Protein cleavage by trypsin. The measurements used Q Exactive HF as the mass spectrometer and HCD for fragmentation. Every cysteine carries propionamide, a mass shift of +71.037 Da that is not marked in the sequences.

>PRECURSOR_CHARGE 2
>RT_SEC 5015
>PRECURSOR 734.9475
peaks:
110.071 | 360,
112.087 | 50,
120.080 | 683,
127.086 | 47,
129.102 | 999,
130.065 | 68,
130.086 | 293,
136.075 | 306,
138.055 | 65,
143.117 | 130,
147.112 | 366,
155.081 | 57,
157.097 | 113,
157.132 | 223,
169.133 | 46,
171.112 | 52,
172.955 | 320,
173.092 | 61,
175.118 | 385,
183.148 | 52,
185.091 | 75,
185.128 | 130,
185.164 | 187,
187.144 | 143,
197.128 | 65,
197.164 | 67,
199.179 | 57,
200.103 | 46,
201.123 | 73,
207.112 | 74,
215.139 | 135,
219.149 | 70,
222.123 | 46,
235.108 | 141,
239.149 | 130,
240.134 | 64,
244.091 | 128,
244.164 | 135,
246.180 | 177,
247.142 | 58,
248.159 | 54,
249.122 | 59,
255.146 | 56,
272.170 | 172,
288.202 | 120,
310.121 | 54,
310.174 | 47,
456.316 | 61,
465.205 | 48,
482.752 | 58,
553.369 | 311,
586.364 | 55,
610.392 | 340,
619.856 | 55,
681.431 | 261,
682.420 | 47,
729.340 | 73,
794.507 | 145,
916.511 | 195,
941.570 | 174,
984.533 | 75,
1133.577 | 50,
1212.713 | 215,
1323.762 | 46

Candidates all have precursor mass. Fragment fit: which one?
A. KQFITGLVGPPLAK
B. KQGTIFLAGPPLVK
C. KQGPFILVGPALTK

Option B: KQGTIFLAGPPLVK. Number of matched b and y ions: 4 for A, 10 for B and 4 for C.

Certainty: 99%
Peaks accounted for:
m/z 120.080: immonium F
m/z 129.102: y1-H2O
m/z 130.086: y1-NH3
m/z 147.112: y1
m/z 239.149: b2-H2O
m/z 240.134: b2-NH3
m/z 246.180: y2
m/z 456.316: y4
m/z 553.369: y5
m/z 610.392: y6
m/z 681.431: y7
m/z 794.507: y8
m/z 916.511: b9
m/z 941.570: y9
m/z 1212.713: y12
m/z 1323.762: y13-NH3